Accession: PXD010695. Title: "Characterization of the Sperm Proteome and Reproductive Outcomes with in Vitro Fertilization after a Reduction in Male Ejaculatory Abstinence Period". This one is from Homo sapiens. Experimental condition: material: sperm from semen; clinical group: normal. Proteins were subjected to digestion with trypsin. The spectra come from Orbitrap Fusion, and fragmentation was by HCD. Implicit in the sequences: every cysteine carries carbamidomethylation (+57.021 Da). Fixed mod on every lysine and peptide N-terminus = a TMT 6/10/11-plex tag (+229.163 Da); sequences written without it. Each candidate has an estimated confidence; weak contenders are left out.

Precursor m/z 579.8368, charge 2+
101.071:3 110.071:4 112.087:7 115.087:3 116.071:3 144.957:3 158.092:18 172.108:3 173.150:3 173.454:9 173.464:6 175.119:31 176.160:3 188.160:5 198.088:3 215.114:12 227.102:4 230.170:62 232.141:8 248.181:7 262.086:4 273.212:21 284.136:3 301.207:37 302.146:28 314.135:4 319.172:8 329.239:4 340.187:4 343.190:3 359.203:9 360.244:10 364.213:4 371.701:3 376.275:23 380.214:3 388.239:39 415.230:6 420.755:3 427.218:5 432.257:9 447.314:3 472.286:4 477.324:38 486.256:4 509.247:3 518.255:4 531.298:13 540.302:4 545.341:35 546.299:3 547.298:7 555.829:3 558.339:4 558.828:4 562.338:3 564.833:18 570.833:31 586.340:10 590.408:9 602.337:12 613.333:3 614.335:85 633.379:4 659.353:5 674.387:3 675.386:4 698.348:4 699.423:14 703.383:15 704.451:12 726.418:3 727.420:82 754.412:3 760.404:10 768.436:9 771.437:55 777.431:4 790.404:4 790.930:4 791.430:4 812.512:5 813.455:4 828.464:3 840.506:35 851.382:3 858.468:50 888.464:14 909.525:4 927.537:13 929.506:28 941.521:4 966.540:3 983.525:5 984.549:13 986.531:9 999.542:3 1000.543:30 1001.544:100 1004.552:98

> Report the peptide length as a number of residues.
9 residues in total.

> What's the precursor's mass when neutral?
Result 1157.659 Da; calc: (m/z − 1.00728) × 2.

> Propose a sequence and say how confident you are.
1. ASPEIISGR, 99%

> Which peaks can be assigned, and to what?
{"imm(R-NH3)": 112.087, "y1-NH3": 158.092, "y1": 175.119, "y2-NH3": 215.114, "int PE": 227.102, "intact tag": 230.170, "y2": 232.141, "a1": 273.212, "b1": 301.207, "y3-NH3": 302.146, "int SPE": 314.135, "y3": 319.172, "int PEI": 340.187, "a2": 360.244, "b2": 388.239, "y4-NH3": 415.230, "int SPEI": 427.218, "y4": 432.257, "int PEIIS": 540.302, "y5": 545.341, "parent-H2O++": 570.833, "a4": 586.340, "b4": 614.335, "y6": 674.387, "a5": 699.423, "b5": 727.420, "y7-NH3": 754.412, "y7": 771.437, "a6": 812.512, "b6": 840.506, "y8": 858.468, "b7-H2O": 909.525, "b7": 927.537, "b8-H2O": 966.540, "b8": 984.549}

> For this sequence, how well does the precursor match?
Theoretical m/z = 579.8376, thus error = -1.4 ppm.

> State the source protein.
Mitochondrial pyruvate carrier 1-like protein (MPC1L, P0DKB6), residues 48 to 56.

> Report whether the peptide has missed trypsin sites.
Zero.

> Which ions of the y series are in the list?
y1, y2, y3, y4, y5, y6, y7 and y8.